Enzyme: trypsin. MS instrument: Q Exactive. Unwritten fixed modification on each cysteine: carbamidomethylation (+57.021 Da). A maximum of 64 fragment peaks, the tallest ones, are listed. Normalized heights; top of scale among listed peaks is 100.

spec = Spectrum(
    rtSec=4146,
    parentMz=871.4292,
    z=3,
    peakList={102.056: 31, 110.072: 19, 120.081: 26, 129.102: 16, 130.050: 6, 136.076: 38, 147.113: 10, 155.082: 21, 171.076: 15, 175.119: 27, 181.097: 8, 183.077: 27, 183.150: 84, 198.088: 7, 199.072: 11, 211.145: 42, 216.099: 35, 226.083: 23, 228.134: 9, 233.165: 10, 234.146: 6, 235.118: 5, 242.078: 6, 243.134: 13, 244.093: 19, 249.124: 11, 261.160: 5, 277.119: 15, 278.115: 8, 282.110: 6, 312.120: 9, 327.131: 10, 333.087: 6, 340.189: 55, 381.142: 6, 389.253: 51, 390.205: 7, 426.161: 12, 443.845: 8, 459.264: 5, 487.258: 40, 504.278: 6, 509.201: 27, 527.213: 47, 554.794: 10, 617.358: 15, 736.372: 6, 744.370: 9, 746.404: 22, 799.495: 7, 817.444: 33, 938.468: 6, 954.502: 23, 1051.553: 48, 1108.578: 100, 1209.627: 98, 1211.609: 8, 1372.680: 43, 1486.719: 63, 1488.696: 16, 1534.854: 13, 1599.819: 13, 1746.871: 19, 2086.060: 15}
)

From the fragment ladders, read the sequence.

The 3+ precursor ion, m/z 871.4292, has neutral mass 2611.266 Da.

y-ion series, C-terminus onward, starting at 19.018 (water plus a proton):
y1 175.119: +156.101 = R
y3 389.253: +214.134 = possibly L/I + T (order not shown)
y4 504.278: +115.025 = D
y5 617.358: +113.080 = L/I
y6 746.404: +129.046 = E
y7 817.444: +71.040 = A
y8 954.502: +137.058 = H
y9 1051.553: +97.051 = P
y10 1108.578: +57.025 = G
y11 1209.627: +101.049 = T
y12 1372.680: +163.053 = Y
y13 1486.719: +114.039 = N
y14 1599.819: +113.100 = L/I
y15 1746.871: +147.052 = F
y 2086.060: +339.189 = unidentified residues
How far from the last y ion to MH+? 526.21 = unidentified residues

b-ion series, N-terminus onward, starting at 1.007 (a proton):
b 183.077: +182.070 = unidentified residues
b 312.120: +129.043 = E
b 426.161: +114.041 = N
b 527.213: +101.052 = T

What the steps support is <gap 182.070>ENT<gap 339.189>FLNYTGPHAELD<gap 214.134>R; they leave the rest open. L stands for leucine or isoleucine, which have the same mass.

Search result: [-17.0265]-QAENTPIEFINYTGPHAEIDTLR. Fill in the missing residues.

182.070: [-17.0265]-QA, 182.069 by calculation
339.189: PIE, 339.179 by calculation
214.134: TL, 214.132 by calculation
Peptide mass: 2611.255 Da (calculated).

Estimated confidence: 99%
Interpreted peaks:
ion	m/z
y1	175.119
y3	389.253
y4	504.278
y5	617.358
y6	746.404
y7	817.444
y8	954.502
y9	1051.553
y10	1108.578
y10²⁺	554.794
y11	1209.627
y12	1372.680
y13	1486.719
y14	1599.819
y15	1746.871
y16²⁺	938.468
y18	2086.060
b2	183.077
b3	312.120
b4	426.161
b5	527.213
y4-NH3	487.258
b5-H2O	509.201
a2	155.082
PI-CO internal	183.150
NT-H2O internal	198.088
PI internal	211.145
NT internal	216.099
EN-H2O internal	226.083
IN internal	228.134
FI-CO internal	233.165
PH internal	235.118
IE internal	243.134
EN internal	244.093
EF-CO internal	249.124
FI internal	261.160
EF internal	277.119
NY internal	278.115
PIE internal	340.189
IEF internal	390.205
Imm-E	102.056
Imm-H	110.072
Imm-F	120.081
Imm-Y	136.076